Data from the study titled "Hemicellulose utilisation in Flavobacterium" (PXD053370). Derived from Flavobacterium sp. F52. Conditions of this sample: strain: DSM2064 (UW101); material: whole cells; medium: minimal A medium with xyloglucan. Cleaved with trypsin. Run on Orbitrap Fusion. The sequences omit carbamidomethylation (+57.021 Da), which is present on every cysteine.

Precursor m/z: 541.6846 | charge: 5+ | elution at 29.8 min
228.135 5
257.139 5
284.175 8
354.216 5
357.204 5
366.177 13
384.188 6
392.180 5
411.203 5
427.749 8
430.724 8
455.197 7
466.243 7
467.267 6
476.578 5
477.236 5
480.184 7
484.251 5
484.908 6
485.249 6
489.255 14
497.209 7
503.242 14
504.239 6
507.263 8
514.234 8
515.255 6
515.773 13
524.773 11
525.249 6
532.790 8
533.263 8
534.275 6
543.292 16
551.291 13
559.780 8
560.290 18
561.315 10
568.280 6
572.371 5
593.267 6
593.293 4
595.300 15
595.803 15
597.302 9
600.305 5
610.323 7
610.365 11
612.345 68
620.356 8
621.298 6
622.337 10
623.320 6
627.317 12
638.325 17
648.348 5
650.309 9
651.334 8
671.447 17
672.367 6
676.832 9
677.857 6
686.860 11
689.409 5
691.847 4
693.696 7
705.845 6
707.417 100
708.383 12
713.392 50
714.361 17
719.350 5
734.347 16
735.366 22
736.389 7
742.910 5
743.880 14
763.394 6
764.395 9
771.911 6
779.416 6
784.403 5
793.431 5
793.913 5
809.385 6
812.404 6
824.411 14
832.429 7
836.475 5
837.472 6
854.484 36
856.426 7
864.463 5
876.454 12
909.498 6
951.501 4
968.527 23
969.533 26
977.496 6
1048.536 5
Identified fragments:
m/z 612.345: y_5
m/z 713.392: y_6 +T
m/z 357.204: y_6(2+)
m/z 876.454: y_7 +Y
m/z 977.496: y_8 +T
m/z 489.255: y_8(2+)
m/z 1048.536: y_9 +A
m/z 524.773: y_9(2+)
m/z 560.290: y_10(2+) +A
m/z 623.320: y_16(3+)
m/z 514.234: b_4
m/z 627.317: b_5 +L
m/z 837.472: b_7 +PL
m/z 743.880: b_12(2+)
m/z 864.463: b_15(2+) +VAA
m/z 610.323: b_16(3+) +T
m/z 515.773: y_9-H2O(2+)
m/z 551.291: y_10-H2O(2+)
m/z 497.209: b_4-NH3
m/z 484.251: b_8-NH3(2+)
m/z 677.857: b_11-NH3(2+)
m/z 735.366: b_12-NH3(2+)
m/z 784.403: b_13-H2O(2+)
m/z 366.177: internal HLD
m/z 466.243: internal PRPD
Peptide: NENRLPLFHHLDVAATYTPRPDK (0.90)
Modifications: none
Formula: C121H186N36O35
Calculated monoisotopic mass: 2703.3881 Da
Error: -0.6 ppm
Measured neutral mass: 2703.387 Da
Residues the ladder does not order: N1-R4, P6-L7, F8-D12, P19-K23
Likely co-fragmented peptide: INFPNVLHK (2+, m/z 541.31): b_2 228.135, y_5 610.365, y_6 707.417, y_7 854.484, y_8 968.527